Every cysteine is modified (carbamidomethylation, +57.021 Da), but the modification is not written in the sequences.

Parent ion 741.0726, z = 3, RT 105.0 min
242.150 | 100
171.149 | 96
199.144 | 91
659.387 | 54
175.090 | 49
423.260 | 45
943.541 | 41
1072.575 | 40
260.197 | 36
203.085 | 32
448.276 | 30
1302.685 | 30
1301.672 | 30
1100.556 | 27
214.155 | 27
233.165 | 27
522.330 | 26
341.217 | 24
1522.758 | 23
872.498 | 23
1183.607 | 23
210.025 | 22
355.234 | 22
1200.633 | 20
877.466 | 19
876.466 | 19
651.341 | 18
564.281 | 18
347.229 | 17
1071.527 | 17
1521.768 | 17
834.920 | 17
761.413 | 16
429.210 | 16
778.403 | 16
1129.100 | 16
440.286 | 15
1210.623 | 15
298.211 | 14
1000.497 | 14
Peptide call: VVIQLFGYTQEANVHVYLK (firm)
Mods: none
Intensity explained: 66%
Bonds covered: 13 of 18
Precursor neutral mass: 2220.196 Da
Order taken from the database: I3-Q4, G7-Y8, N13-V14, L18-K19
Ions assigned: 242.15 IQ internal, 171.15 a2, 199.14 b2, 659.39 y5, 423.26 y3, 943.54 y8, 1072.58 y9, 260.20 y2, 1302.69 y11 isotope, 1301.67 y11, 214.16 IQ-CO internal, 522.33 y4, 341.22 VIQ internal, 872.50 y7, 1183.61 y10-NH3, 355.23 IQL internal, 1200.63 y10, 651.34 y11(2+), 1521.77 y13, 834.92 y14(2+), 440.29 b4

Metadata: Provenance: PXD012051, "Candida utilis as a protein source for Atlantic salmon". Origin (species): Salmo salar. Experimental condition: material: blood plasma. The protease used was trypsin. MS used: Q Exactive.